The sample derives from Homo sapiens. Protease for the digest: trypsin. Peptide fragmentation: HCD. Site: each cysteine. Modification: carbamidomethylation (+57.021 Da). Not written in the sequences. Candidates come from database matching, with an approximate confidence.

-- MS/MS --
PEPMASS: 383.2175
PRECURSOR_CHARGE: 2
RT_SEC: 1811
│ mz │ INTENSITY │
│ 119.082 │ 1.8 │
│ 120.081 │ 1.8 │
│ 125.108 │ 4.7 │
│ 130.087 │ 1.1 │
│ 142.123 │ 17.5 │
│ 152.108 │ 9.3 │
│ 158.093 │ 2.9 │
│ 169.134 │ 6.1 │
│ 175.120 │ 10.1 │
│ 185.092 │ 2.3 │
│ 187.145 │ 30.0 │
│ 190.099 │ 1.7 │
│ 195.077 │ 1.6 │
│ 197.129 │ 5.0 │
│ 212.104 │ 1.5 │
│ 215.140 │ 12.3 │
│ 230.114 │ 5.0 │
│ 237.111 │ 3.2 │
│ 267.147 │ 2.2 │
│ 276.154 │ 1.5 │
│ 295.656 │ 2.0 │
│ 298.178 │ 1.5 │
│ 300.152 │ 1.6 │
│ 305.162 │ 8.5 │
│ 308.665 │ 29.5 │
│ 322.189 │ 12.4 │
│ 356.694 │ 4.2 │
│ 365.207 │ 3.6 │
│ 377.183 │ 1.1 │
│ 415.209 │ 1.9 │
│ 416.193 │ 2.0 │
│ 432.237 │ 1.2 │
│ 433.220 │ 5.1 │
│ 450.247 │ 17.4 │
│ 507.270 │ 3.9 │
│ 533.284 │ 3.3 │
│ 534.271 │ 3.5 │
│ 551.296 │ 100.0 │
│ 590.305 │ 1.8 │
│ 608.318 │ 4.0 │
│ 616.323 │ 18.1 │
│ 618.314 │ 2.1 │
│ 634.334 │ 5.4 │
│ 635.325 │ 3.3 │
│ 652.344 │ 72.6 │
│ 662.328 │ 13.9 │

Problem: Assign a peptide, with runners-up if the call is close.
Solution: LTTQFR
Assignment confidence: near certain, 99%

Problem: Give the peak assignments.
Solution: 120.081 = imm. F; 158.093 = y1-NH3; 175.120 = y1; 187.145 = a2; 197.129 = b2-H2O; 212.104 = internal TQ-H2O; 215.140 = b2; 230.114 = internal TQ; 267.147 = y4-H2O²⁺; 276.154 = y4²⁺; 298.178 = b3-H2O; 305.162 = y2-NH3; 322.189 = y2; 377.183 = internal TQF; 432.237 = y3-H2O; 433.220 = y3-NH3; 450.247 = y3; 533.284 = y4-H2O; 534.271 = y4-NH3; 551.296 = y4; 634.334 = y5-H2O; 652.344 = y5

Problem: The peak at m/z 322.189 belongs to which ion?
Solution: The ion at m/z 322.189 is y2, corresponding to the last 2 residues (FR), charge 1+.

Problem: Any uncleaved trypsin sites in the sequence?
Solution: Zero missed sites.